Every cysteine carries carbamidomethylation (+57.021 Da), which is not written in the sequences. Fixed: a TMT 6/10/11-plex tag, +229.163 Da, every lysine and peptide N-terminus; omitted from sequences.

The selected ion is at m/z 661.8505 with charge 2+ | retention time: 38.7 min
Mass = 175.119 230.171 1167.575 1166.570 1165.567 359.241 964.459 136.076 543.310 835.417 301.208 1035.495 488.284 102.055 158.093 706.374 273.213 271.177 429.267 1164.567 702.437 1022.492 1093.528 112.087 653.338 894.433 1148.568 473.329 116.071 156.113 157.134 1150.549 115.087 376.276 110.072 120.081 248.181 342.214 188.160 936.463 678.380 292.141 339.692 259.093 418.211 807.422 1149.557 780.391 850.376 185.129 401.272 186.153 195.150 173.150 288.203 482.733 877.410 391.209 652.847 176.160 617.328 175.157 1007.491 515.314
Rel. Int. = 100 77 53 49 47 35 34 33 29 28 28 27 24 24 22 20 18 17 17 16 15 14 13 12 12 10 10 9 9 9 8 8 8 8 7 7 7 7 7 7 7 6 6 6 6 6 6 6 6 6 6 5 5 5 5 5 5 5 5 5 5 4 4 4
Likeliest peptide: AQNYEEALR - almost certain
Modified residues: only the fixed ones; Chemical formula: C54[13C]4H92N15[15N]O19; Monoisotopic mass: 1321.6829 Da; Intensity explained: 65%; Protein match: vesicle-fusing ATPase (VPS4B, I3JTR2); Taxon: Oreochromis niloticus; Observed mass: 1321.686 Da; Residues the ladder does not order: none
Labelled peaks: 102.055 (Imm-E); 112.087 (Imm-R-NH3); 136.076 (Imm-Y); 157.134 (internal AL-CO); 158.093 (y1-NH3); 175.119 (y1); 185.129 (internal AL); 230.171 (whole tag); 259.093 (internal EE); 271.177 (y2-NH3); 273.213 (a1); 288.203 (y2); 301.208 (b1); 342.214 (y3-NH3); 359.241 (y3); 401.272 (a2); 429.267 (b2); 488.284 (y4); 515.314 (a3); 543.310 (b3); 617.328 (y5); 652.847 (parent-H2O^2+); 653.338 (parent-NH3^2+); 678.380 (a4); 706.374 (b4); 780.391 (y6); 807.422 (a5); 835.417 (b5); 877.410 (y7-NH3); 894.433 (y7); 936.463 (a6); 964.459 (b6); 1022.492 (y8); 1035.495 (b7)

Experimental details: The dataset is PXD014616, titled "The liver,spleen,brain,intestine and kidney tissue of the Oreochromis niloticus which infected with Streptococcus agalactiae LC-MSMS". Organism: Oreochromis niloticus niloticus. Peptides were produced with trypsin as the protease. Run on Q Exactive, fragmented with HCD.